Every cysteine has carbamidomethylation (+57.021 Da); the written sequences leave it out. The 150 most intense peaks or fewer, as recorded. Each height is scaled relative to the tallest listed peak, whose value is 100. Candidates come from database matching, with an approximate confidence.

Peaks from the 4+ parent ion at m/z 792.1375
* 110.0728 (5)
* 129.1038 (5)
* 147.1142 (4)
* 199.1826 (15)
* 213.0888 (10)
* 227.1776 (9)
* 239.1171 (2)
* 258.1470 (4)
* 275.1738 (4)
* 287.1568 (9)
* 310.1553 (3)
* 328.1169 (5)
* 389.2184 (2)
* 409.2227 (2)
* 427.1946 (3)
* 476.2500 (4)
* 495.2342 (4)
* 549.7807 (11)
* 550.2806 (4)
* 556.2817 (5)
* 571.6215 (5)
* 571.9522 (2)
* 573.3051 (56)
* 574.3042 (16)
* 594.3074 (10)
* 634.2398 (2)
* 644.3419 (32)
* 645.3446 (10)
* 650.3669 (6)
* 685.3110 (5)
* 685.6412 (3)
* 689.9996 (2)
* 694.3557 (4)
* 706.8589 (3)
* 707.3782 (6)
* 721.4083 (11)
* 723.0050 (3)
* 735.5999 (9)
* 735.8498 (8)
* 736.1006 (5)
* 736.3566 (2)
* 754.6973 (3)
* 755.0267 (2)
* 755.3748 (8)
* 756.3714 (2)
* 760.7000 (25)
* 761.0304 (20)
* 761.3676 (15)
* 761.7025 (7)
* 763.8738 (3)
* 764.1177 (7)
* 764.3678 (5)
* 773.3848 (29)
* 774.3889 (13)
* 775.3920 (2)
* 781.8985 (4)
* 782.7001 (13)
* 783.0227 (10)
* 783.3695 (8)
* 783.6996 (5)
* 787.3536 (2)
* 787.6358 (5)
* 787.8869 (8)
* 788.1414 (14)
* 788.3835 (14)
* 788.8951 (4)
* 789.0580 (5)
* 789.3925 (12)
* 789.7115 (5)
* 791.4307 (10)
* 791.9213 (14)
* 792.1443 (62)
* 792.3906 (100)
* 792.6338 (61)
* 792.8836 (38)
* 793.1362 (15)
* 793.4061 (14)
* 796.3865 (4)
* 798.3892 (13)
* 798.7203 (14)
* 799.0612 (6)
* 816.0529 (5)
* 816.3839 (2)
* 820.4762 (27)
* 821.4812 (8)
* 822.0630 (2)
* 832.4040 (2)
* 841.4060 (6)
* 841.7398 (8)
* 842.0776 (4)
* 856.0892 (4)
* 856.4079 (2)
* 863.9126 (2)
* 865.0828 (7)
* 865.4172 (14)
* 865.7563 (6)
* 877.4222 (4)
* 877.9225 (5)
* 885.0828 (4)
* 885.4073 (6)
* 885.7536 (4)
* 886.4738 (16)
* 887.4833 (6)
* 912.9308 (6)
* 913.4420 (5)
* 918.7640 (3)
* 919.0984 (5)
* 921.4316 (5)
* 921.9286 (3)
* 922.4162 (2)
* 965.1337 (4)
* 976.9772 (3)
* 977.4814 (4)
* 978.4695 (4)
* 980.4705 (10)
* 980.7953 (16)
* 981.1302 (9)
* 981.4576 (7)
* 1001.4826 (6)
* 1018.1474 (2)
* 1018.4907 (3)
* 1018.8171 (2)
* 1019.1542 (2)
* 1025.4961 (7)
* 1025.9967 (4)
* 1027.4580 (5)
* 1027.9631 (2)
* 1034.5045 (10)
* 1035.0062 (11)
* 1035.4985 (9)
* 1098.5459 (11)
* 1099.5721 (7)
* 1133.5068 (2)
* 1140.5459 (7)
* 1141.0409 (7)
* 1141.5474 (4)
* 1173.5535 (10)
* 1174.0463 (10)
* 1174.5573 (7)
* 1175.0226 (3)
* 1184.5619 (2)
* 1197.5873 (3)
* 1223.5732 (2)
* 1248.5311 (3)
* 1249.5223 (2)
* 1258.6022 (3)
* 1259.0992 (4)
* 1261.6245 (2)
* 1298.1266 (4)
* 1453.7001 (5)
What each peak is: 147.11 is y(1) +K; 275.17 is y(2) +Q; 389.22 is y(3) +N; 476.25 is y(4) +S; 573.31 is y(5) +P; 287.16 is y(5)²⁺; 644.34 is y(6) +A; 773.38 is y(7) +E; 886.47 is y(8) +I; 1001.48 is y(9) +D; 1098.55 is y(10) +P; 549.78 is y(10)²⁺; 706.86 is y(13)²⁺ +AKD; 788.38 is y(14)²⁺ +Y; 571.62 is y(15)³⁺ +H; 1173.55 is y(20)²⁺; 782.70 is y(20)³⁺; 1258.60 is y(22)²⁺ +AV; 885.08 is y(23)³⁺ +H; 918.76 is y(24)³⁺ +T; 980.47 is y(26)³⁺ +GQ; 735.60 is y(26)⁴⁺; 1018.15 is y(27)³⁺ +L; 763.87 is y(27)⁴⁺; 227.18 is b(2) +IL; 650.37 is b(6); 721.41 is b(7) +A; 820.48 is b(8) +V; 1453.70 is b(13); 877.42 is b(15)²⁺ +HY; 912.93 is b(16)²⁺ +A; 976.98 is b(17)²⁺ +K; 1034.50 is b(18)²⁺ +D; 690.00 is b(18)³⁺; 1140.55 is b(20)²⁺ +PD; 760.70 is b(20)³⁺; 798.39 is b(21)³⁺ +I; 1261.62 is b(22)²⁺ +E; 841.41 is b(22)³⁺; 865.08 is b(23)³⁺ +A; 129.10 is y(1)-H2O; 258.15 is y(2)-NH3; 556.28 is y(5)-NH3; 755.37 is y(7)-H2O; 1025.50 is b(18)-H2O²⁺; 199.18 is a(2); 787.64 is precursor-H2O⁴⁺; 787.89 is precursor-NH3⁴⁺; 792.14 is precursor⁴⁺; 213.09 is int. DP; 239.12 is int. TH; 310.16 is int. THA; 328.12 is int. DPD; 409.22 is int. THAV; 427.19 is int. PSNQ; 634.24 is int. PYEED; 110.07 is immonium H; 550.28 is y(10)²⁺ 13C; 571.95 is y(15)³⁺ 13C; 574.30 is y(5) 13C; 645.34 is y(6) 13C; 735.85 is y(26)⁴⁺ 13C; 736.10 is y(26)⁴⁺ 13C2; 736.36 is y(26)⁴⁺ 13C3; 756.37 is y(7)-H2O 13C; 761.03 is b(20)³⁺ 13C; 761.37 is b(20)³⁺ 13C2; 761.70 is b(20)³⁺ 13C3; 764.12 is y(27)⁴⁺ 13C; 764.37 is y(27)⁴⁺ 13C2; 774.39 is y(7) 13C; 775.39 is y(7) 13C2; 788.14 is precursor-NH3⁴⁺ 13C; 792.39 is precursor⁴⁺ 13C; 798.72 is b(21)³⁺ 13C; 799.06 is b(21)³⁺ 13C2; 821.48 is b(8) 13C; 841.74 is b(22)³⁺ 13C; 842.08 is b(22)³⁺ 13C2; 865.42 is b(23)³⁺ 13C; 865.76 is b(23)³⁺ 13C2; 877.92 is b(15)²⁺ 13C; 887.48 is y(8) 13C; 919.10 is y(24)³⁺ 13C; 977.48 is b(17)²⁺ 13C; 1018.49 is y(27)³⁺ 13C; 1018.82 is y(27)³⁺ 13C2; 1019.15 is y(27)³⁺ 13C3; 1026.00 is b(18)-H2O²⁺ 13C; 1035.01 is b(18)²⁺ 13C; 1141.04 is b(20)²⁺ 13C; 1141.55 is b(20)²⁺ 13C2; 1174.05 is y(20)²⁺ 13C; 1174.56 is y(20)²⁺ 13C2; 1259.10 is y(22)²⁺ 13C
Match: ILGQTHAVPYEEDHYAKDPDIEAPSNQK, probability 0.99
Formula: C139H209N37O48 | Error: +5.0 ppm | Explained intensity: 71% | Taxon: Homo sapiens | Stretches of unproven order: G3-Q4, P9-D13

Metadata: Sample: Homo sapiens. The peptides come from proteins digested with trypsin. Fragmentation used: HCD.